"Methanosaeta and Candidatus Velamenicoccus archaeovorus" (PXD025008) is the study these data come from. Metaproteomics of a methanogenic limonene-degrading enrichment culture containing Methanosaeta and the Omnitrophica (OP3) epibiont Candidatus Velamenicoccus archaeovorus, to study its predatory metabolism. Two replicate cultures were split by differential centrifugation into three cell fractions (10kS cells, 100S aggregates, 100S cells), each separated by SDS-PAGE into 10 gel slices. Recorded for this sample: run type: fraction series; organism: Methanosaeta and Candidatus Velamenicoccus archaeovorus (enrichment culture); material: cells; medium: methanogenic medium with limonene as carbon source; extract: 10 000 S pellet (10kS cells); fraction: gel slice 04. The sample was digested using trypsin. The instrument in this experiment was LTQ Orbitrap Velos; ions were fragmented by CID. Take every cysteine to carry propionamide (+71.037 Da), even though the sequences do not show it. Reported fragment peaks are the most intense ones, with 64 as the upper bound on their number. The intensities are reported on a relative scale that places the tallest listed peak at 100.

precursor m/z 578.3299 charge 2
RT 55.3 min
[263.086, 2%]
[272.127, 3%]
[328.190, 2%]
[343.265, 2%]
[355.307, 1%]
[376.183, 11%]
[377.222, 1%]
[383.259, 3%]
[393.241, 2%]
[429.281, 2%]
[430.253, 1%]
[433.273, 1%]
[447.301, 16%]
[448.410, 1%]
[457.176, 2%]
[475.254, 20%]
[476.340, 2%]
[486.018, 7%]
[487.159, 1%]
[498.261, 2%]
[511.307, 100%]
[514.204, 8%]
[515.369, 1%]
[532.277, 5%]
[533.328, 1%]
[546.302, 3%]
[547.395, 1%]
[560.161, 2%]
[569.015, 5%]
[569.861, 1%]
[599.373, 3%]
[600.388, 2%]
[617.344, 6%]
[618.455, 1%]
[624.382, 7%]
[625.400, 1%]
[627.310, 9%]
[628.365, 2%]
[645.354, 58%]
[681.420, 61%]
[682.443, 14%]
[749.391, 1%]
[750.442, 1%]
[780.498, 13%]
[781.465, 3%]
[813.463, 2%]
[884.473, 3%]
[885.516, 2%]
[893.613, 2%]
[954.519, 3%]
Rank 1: FDLVGIPAAPR, 99%
Chemical formula: C54H86N14O14
Calculated monoisotopic mass: 1154.6448 Da
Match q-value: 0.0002
Order not fixed by the main ion series: F1-L3, P7-A8, P10-R11
Ion assignments:
[263.086, 2%] unknown
[272.127, 3%] unknown
[328.190, 2%] int. DLV
[343.265, 2%] unknown
[355.307, 1%] unknown
[376.183, 11%] b3
[377.222, 1%] unknown
[383.259, 3%] int. LVGI
[393.241, 2%] unknown
[429.281, 2%] unknown
[430.253, 1%] unknown
[433.273, 1%] unknown
[447.301, 16%] unknown
[448.410, 1%] unknown
[457.176, 2%] unknown
[475.254, 20%] b4
[476.340, 2%] unknown
[486.018, 7%] unknown
[487.159, 1%] unknown
[498.261, 2%] unknown
[511.307, 100%] y5
[514.204, 8%] unknown
[515.369, 1%] unknown
[532.277, 5%] b5
[533.328, 1%] unknown
[546.302, 3%] unknown
[547.395, 1%] unknown
[560.161, 2%] unknown
[569.015, 5%] unknown
[569.861, 1%] unknown
[599.373, 3%] unknown
[600.388, 2%] unknown
[617.344, 6%] unknown
[618.455, 1%] unknown
[624.382, 7%] y6
[625.400, 1%] unknown
[627.310, 9%] unknown
[628.365, 2%] unknown
[645.354, 58%] b6
[681.420, 61%] y7
[682.443, 14%] unknown
[749.391, 1%] unknown
[750.442, 1%] unknown
[780.498, 13%] y8
[781.465, 3%] unknown
[813.463, 2%] b8
[884.473, 3%] b9
[885.516, 2%] unknown
[893.613, 2%] unknown
[954.519, 3%] unknown